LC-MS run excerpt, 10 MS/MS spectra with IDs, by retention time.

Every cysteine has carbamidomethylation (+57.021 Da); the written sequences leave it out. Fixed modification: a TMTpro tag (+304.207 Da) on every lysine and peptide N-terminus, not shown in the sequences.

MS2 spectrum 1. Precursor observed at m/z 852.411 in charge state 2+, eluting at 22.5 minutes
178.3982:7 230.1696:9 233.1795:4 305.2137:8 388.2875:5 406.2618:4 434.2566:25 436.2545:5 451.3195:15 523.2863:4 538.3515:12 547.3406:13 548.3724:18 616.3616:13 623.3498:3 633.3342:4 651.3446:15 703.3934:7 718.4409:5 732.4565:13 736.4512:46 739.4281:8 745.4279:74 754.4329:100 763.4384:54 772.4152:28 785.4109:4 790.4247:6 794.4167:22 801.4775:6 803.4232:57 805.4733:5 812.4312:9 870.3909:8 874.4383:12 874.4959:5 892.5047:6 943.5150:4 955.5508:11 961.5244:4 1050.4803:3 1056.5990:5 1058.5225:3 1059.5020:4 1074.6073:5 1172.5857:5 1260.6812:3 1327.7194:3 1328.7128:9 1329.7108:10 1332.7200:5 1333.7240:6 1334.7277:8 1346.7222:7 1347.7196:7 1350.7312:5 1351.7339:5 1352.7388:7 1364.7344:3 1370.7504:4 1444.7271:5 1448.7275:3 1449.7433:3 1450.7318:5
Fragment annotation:
451.3195: y1
538.3515: y2
736.4512: y4
434.2566: b1
547.3406: b2
718.4409: y4-H2O
805.4733: y5-H3PO4
892.5047: y6-H3PO4
1059.5020: y7-H3PO4
1172.5857: y8-H3PO4
616.3616: b3-H3PO4
703.3934: b4-H3PO4
870.3909: b5-H3PO4
406.2618: a1
803.4232: p-H3PO4++
305.2137: cleaved tag
Top hit: EIS[+79.9663]SS[+79.9663]PTSK
Chance of being right: 95%
Other possibilities: nothing close
PTMs: phosphorylation on S3 and phosphorylation on S5
Formula: C54[13C]14H118N12[15N]4O29P2
Calculated monoisotopic mass: 1702.8077 Da
From protein: Serine/arginine repetitive matrix protein 2 (SRRM2, Q9UQ35)
Measured neutral mass: 1702.807 Da
Order not shown by the fragments: S3-S5, P6-T7

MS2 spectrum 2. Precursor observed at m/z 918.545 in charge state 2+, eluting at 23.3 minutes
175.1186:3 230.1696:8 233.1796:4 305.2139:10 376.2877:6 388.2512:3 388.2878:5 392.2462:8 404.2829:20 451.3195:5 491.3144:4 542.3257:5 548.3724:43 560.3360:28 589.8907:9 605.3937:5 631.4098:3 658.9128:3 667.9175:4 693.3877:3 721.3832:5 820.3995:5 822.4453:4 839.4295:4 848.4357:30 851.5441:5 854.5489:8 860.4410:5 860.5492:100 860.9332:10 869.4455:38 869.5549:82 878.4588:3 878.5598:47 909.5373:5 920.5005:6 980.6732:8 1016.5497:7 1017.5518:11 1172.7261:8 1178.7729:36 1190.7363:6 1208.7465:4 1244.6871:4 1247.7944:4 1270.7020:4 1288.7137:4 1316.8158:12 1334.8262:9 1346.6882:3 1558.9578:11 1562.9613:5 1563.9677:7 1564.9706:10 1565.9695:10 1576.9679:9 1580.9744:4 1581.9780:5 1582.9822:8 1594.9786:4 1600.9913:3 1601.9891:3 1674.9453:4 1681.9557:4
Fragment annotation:
451.3195: y1
548.3724: y2
980.6732: y3
1178.7729: y5
589.8907: y5++
404.2829: b1
491.3144: b2
1288.7137: b6
693.3877: b7++
1247.7944: y6-H3PO4
1334.8262: y7-H3PO4
667.9175: y7-H3PO4++
560.3360: b3-H3PO4
1190.7363: b6-H3PO4
1270.7020: b6-H2O
376.2877: a1
869.5549: p-H3PO4++
909.5373: p-H2O++
631.4098: int. PTK
305.2139: cleaved tag
Top hit: VSS[+79.9663]PTKPK
Chance of being right: 99%
Other possibilities: nothing close
PTMs: phosphorylation on S3
Formula: C61[13C]21H142N13[15N]6O24P
Calculated monoisotopic mass: 1835.0739 Da
From protein: General transcription factor 3C polypeptide 2 (GTF3C2, Q8WUA4)
Measured neutral mass: 1835.075 Da
Order not shown by the fragments: P4-T5

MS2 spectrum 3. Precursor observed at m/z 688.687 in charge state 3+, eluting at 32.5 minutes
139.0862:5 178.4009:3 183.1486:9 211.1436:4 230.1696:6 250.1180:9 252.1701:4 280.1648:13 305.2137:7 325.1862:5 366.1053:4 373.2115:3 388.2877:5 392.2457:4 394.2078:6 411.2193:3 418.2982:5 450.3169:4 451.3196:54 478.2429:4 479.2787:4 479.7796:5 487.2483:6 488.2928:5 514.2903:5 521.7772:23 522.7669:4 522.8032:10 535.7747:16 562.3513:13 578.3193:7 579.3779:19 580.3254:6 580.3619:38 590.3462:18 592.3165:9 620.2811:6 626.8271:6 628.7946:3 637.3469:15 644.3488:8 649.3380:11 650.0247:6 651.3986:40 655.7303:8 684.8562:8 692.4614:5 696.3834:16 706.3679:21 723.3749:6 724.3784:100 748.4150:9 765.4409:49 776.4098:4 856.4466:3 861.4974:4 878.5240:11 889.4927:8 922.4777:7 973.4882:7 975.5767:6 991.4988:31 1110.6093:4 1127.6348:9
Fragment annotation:
451.3196: y1
580.3619: y2
651.3986: y3
765.4409: y4
878.5240: y5
975.5767: y6
488.2928: y6++
392.2457: b1
479.2787: b2
580.3254: b3
637.3469: b4
724.3784: b5
922.4777: b7
562.3513: y2-H2O
748.4150: y4-NH3
861.4974: y5-NH3
479.7796: y6-NH3++
522.8032: y7-H3PO4++
706.3679: b5-H2O
991.4988: b8-H3PO4
696.3834: a5
183.1486: int. PL-CO
211.1436: int. PL
325.1862: int. PLN
366.1053: int. PTS[+79.9663]
305.2137: cleaved tag
Top hit: SSTGSPTS[+79.9663]PLNAEK
Chance of being right: 99%
Other possibilities: nothing close
PTMs: phosphorylation on S8
Formula: C72[13C]14H145N18[15N]4O33P
Calculated monoisotopic mass: 2063.0433 Da
From protein: Myosin light chain kinase, smooth muscle (MYLK, Q15746)
Measured neutral mass: 2063.039 Da
Order not shown by the fragments: P6-T7

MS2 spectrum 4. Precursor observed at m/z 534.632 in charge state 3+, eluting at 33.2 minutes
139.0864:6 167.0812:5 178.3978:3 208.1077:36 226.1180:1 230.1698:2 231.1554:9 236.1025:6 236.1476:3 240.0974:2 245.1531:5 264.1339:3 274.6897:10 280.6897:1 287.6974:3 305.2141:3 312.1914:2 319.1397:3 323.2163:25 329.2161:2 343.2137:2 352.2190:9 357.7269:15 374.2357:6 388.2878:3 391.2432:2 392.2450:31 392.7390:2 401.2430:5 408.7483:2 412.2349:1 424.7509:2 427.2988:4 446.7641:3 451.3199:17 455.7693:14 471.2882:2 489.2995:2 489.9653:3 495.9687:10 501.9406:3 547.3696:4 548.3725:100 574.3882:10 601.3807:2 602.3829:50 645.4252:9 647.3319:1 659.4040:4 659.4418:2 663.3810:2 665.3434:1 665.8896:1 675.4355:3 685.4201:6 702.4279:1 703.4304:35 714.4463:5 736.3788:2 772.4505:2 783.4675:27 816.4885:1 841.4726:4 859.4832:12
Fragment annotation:
451.3199: y1
548.3725: y2
274.6897: y2++
645.4252: y3
323.2163: y3++
392.2450: b1
489.2995: b2
602.3829: b3
703.4304: b4
714.4463: y4-H3PO4
357.7269: y4-H3PO4++
401.2430: y5-H3PO4++
471.2882: b2-H2O
685.4201: b4-H2O
772.4505: b5-H2O
859.4832: b6-H3PO4
574.3882: a3
675.4355: a4
312.1914: int. PIT
305.2141: cleaved tag
Top hit: SPITSS[+79.9663]PPK
Chance of being right: 98%
Other possibilities: nothing close
PTMs: phosphorylation on S6
Formula: C56[13C]14H119N12[15N]4O23P
Calculated monoisotopic mass: 1600.8723 Da
From protein: Protein lin-52 homolog (LIN52, Q52LA3)
Measured neutral mass: 1600.874 Da
Order not shown by the fragments: S5-S6

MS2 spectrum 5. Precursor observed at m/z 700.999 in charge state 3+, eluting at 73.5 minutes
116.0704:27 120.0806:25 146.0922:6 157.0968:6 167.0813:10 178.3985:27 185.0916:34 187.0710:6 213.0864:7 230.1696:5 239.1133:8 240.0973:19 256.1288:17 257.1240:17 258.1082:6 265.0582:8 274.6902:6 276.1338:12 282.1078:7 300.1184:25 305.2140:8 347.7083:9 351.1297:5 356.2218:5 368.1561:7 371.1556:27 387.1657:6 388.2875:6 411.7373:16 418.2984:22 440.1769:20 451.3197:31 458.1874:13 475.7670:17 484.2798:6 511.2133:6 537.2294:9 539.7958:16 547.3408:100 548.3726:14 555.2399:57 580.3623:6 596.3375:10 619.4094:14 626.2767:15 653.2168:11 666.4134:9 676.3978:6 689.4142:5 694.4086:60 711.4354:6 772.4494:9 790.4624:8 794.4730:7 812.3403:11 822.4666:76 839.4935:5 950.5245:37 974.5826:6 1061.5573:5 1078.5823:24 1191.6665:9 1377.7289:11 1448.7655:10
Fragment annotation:
116.0704: y1
653.2168: y6
418.2984: b1
547.3408: b2
694.4086: b3
822.4666: b4
950.5245: b5
1078.5823: b6
1191.6665: b7
1377.7289: b9
1448.7655: b10
185.0916: y2-H3PO4
265.0582: y2-H2O
256.1288: y3-H3PO4
371.1556: y4-H3PO4
458.1874: y5-H3PO4
555.2399: y6-H3PO4
626.2767: y7-H3PO4
812.3403: y9-H3PO4
676.3978: b3-H2O
1061.5573: b6-NH3
666.4134: a3
794.4730: a4
187.0710: int. GE
240.0973: int. GEA-H2O
257.1240: int. QQ
258.1082: int. GEA
276.1338: int. FQ
282.1078: int. PSD-H2O
300.1184: int. PSD
120.0806: imm(F)
305.2140: cleaved tag
Top hit: LEFQQQLGEAPSDAS[+79.9663]P
Chance of being right: 98%
Other possibilities: nothing close
PTMs: phosphorylation on S15
Formula: C82[13C]7H139N20[15N]2O34P
Calculated monoisotopic mass: 2099.9737 Da
From protein: Bublin coiled-coil protein (BBLN, Q9BUW7)
Measured neutral mass: 2099.975 Da
Order not shown by the fragments: G8-E9, P11-S15

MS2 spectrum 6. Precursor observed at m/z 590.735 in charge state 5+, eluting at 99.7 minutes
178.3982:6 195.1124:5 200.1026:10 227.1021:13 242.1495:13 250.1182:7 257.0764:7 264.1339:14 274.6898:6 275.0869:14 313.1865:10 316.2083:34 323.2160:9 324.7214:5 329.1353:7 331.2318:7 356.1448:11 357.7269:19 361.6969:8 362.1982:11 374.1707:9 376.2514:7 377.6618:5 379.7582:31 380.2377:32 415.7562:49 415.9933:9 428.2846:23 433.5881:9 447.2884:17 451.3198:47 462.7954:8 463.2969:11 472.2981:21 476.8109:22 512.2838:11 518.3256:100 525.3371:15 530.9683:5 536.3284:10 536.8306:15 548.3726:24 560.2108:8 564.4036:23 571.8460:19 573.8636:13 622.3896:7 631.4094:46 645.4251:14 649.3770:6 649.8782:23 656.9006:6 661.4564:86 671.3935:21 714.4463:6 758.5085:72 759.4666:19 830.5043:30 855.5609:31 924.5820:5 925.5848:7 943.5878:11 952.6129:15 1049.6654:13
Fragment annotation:
451.3198: y1
564.4036: y2
661.4564: y3
331.2318: y3++
758.5085: y4
379.7582: y4++
855.5609: y5
428.2846: y5++
952.6129: y6
476.8109: y6++
1049.6654: y7
525.3371: y7++
573.8636: y8++
622.3896: y9++
376.2514: b1
447.2884: b2
518.3256: b3
631.4094: b4
759.4666: b5
830.5043: b6
943.5878: b7
656.9006: y10-H3PO4++
925.5848: b7-H2O
195.1124: int. PP
200.1026: int. QA
242.1495: int. LQ
313.1865: int. ALQ
560.2108: int. PTS[+79.9663]PP
Top hit: AAALQALQAQAPTS[+79.9663]PPPPPPPLK
Chance of being right: 95%
Other possibilities: nothing close
PTMs: phosphorylation on S14
Formula: C120[13C]14H220N29[15N]4O38P
Calculated monoisotopic mass: 2948.6386 Da
From protein: Zinc finger protein 579 (ZNF579, Q8NAF0)
Measured neutral mass: 2948.639 Da
Order not shown by the fragments: Q8-S14

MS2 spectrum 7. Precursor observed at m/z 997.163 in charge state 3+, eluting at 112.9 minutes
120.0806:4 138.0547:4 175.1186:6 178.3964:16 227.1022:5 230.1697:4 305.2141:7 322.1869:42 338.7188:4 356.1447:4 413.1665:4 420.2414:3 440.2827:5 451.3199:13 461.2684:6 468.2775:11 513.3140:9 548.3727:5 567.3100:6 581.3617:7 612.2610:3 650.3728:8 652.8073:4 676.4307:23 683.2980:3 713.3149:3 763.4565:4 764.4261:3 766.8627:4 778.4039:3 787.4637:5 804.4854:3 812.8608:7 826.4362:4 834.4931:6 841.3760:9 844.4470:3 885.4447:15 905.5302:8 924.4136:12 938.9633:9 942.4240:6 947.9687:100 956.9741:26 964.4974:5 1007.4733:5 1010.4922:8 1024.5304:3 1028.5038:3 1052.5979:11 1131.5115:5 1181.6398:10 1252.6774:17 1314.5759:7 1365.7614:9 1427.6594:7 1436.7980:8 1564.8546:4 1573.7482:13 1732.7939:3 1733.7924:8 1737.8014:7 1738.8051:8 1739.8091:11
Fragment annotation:
175.1186: y1
513.3140: y5
650.3728: y6
763.4565: y7
834.4931: y8
905.5302: y9
1052.5979: y10
1181.6398: y11
1252.6774: y12
1365.7614: y13
1436.7980: y14
1564.8546: y15
1024.5304: y20++
713.3149: b4
841.3760: b5
942.4240: b6
1737.8014: b14
461.2684: b2-H3PO4
844.4470: b6-H3PO4
924.4136: b6-H2O
964.4974: p-H3PO4+++
322.1869: int. ALH
356.1447: int. PEE
413.1665: int. PEEG
612.2610: int. PEEGAQ
120.0806: imm(F)
305.2141: cleaved tag
1738.8051: b14 isotope
1739.8091: b14 2nd isotope
Top hit: SS[+79.9663]PGQTPEEGAQALAEFAALHGPALR
Chance of being right: 85%
Other possibilities: S[+79.9663]SPGQTPEEGAQALAEFAALHGPALR, 10%
PTMs: phosphorylation on S2
Formula: C121[13C]7H203N34[15N]2O44P
Calculated monoisotopic mass: 2988.4667 Da
From protein: Tubulin--tyrosine ligase-like protein 12 (TTLL12, Q14166)
Measured neutral mass: 2988.467 Da
Order not shown by the fragments: S1-G4, P7-A11, G22-L25

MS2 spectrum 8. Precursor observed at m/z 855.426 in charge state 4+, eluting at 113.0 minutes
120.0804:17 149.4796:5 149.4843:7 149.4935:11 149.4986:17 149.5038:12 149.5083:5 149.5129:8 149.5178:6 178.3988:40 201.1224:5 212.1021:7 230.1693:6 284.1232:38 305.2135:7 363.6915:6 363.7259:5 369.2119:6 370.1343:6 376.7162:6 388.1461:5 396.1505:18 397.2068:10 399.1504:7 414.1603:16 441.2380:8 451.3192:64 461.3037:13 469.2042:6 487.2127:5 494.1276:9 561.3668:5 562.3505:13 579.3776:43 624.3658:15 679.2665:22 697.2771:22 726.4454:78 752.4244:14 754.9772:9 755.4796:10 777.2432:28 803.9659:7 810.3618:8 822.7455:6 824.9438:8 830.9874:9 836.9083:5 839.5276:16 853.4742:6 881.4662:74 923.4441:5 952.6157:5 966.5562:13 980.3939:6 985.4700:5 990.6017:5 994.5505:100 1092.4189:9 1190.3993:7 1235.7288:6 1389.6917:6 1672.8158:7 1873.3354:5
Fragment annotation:
451.3192: y1
579.3776: y2
726.4454: y3
363.7259: y3++
839.5276: y4
952.6157: y5
1235.7288: y8
824.9438: y12++
461.3037: b2
624.3658: b3
752.4244: b4
881.4662: b5
994.5505: b6
561.3668: y2-H2O
562.3505: y2-NH3
1389.6917: b10-H3PO4
1672.8158: b13-H3PO4
853.4742: a5
966.5562: a6
212.1021: int. PN
284.1232: int. DPA
397.2068: int. PADL
399.1504: int. DPAD
414.1603: int. DPNS
494.1276: int. PNS[+79.9663]D
120.0804: imm(F)
305.2135: cleaved tag
Top hit: GVYQELPNS[+79.9663]DPADPNSDPADLIFQK
Chance of being right: 98%
Other possibilities: nothing close
PTMs: phosphorylation on S9
Formula: C136[13C]14H231N32[15N]4O52P
Calculated monoisotopic mass: 3417.6627 Da
From protein: Schlafen family member 11 (SLFN11, Q7Z7L1)
Measured neutral mass: 3417.675 Da
Order not shown by the fragments: G1-V2, P7-D13, P14-D17, P18-D20

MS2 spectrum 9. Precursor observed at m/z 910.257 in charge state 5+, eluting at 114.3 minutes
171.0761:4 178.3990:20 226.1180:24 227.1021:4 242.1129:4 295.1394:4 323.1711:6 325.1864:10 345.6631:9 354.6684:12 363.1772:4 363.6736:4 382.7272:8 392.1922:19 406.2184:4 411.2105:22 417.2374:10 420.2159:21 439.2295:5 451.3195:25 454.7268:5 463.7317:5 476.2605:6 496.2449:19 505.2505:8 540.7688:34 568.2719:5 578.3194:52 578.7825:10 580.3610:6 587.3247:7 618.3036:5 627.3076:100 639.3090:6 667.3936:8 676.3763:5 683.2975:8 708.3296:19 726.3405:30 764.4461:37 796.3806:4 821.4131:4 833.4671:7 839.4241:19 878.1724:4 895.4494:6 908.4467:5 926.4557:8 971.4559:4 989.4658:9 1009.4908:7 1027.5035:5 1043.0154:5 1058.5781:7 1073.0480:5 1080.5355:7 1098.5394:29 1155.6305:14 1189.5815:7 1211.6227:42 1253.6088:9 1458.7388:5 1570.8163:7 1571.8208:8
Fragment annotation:
451.3195: y1
580.3610: y2
667.3936: y3
764.4461: y4
382.7272: y4++
578.7825: y7++
1253.6088: y8
627.3076: y8++
1080.5355: y26+++
639.3090: b3
726.3405: b4
839.4241: b5
926.4557: b6
1027.5035: b7
1098.5394: b8
1211.6227: b9
833.4671: y5-H3PO4
417.2374: y5-H3PO4++
1058.5781: y7-H3PO4
1155.6305: y8-H3PO4
578.3194: y8-H3PO4++
618.3036: y8-H2O++
708.3296: b4-H2O
821.4131: b5-H2O
908.4467: b6-H2O
1009.4908: b7-H2O
226.1180: int. PQ
227.1021: int. PE
323.1711: int. PPQ
325.1864: int. PQV
363.1772: int. PHQ
439.2295: int. PQVN
476.2605: int. LPHQ
568.2719: int. PQVNE
683.2975: int. PQVNED
Top hit: SCSSISTALPQVNEDLVSLPHQLPEASEPPQS[+79.9663]PSEK
Chance of being right: 90%
Other possibilities: nothing close
PTMs: phosphorylation on S32
Formula: C180[13C]14H315N46[15N]4O70PS
Calculated monoisotopic mass: 4546.2436 Da
From protein: Ubiquitin carboxyl-terminal hydrolase 36 (USP36, Q9P275)
Measured neutral mass: 4546.249 Da
Order not shown by the fragments: S1-S3, Q11-E28, P30-S32

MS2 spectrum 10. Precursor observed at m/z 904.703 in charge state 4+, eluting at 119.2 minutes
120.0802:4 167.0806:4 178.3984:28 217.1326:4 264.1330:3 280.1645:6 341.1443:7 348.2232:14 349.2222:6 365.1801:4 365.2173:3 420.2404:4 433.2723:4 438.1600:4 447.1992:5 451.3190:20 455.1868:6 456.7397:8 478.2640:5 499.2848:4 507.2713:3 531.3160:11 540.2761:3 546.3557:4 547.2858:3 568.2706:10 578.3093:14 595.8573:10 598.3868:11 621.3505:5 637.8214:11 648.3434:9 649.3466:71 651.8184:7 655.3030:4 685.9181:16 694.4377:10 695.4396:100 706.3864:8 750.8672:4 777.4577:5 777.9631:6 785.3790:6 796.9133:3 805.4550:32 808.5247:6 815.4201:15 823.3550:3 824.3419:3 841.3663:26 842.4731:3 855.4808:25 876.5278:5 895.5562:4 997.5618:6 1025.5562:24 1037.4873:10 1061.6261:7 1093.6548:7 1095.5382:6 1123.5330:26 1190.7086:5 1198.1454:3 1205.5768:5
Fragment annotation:
451.3190: y1
598.3868: y2
695.4396: y3
348.2232: y3++
808.5247: y4
895.5562: y5
1093.6548: y7
1190.7086: y8
595.8573: y8++
420.2404: b1
507.2713: b2
578.3093: b3
649.3466: b4
1123.5330: b8
777.9631: y12-H3PO4++
1198.1454: y21-H3PO4++
815.4201: b6-H3PO4
1025.5562: b8-H3PO4
621.3505: a4
1095.5382: a8
341.1443: int. PGAD
365.2173: int. PIPG
455.1868: int. PGADN
568.2706: int. PGADNL
120.0802: imm(F)
Top hit: DSAAPS[+79.9663]PIPGADNLSADPVVS[+79.9663]PPTSIPFK
Chance of being right: 95%
Other possibilities: DSAAPS[+79.9663]PIPGADNLS[+79.9663]ADPVVSPPTSIPFK, 5%
PTMs: phosphorylation on S6 and phosphorylation on S21
Formula: C143[13C]14H251N33[15N]4O55P2
Calculated monoisotopic mass: 3614.7808 Da
From protein: FK506-binding protein 15 (FKBP15, Q5T1M5)
Measured neutral mass: 3614.783 Da
Order not shown by the fragments: P5-I8, P9-S21, P23-T24

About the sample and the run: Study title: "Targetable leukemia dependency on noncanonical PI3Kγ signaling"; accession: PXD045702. Source species: Homo sapiens. Urea lysis, reduction/alkylation, LysC/trypsin digestion, TMTpro-18plex labelling, Fe-NTA phosphopeptide enrichment (mini-phos), StageTip desalting; nanoLC on Accucore C18 column, Orbitrap Fusion Lumos with FAIMSpro, high-resolution MS2. Sample details: extract: phosphopeptide enrichment (Fe-NTA). Protein digestion was performed with trypsin. Measured on Orbitrap Fusion Lumos (HCD).